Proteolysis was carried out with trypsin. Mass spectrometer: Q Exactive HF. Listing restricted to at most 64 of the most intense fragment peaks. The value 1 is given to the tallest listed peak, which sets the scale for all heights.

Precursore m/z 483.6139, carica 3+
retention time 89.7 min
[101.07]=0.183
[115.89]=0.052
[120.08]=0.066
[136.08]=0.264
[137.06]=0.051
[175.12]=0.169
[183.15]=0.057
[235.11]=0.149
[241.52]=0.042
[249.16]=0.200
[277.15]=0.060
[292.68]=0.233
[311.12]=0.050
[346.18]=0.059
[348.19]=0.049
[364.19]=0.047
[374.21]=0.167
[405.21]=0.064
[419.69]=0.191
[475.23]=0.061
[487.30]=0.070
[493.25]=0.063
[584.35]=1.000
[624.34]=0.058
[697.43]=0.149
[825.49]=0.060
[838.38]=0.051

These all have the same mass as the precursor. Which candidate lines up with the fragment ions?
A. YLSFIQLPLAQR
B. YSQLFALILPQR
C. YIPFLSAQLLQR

Candidate A: YLSFIQLPLAQR. b and y ions with a match: 10 for A, 1 for B and 3 for C.

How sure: firm, 99%
Peak annotations:
mz,ion
175.12,y1
374.21,y3
487.30,y4
584.35,y5
292.68,y5++
697.43,y6
825.49,y7
277.15,b2
364.19,b3
624.34,b5
346.18,b3-H2O
493.25,b4-H2O
249.16,a2
235.11,internal SF
348.19,internal LSF
101.07,imm Q
120.08,imm F
136.08,imm Y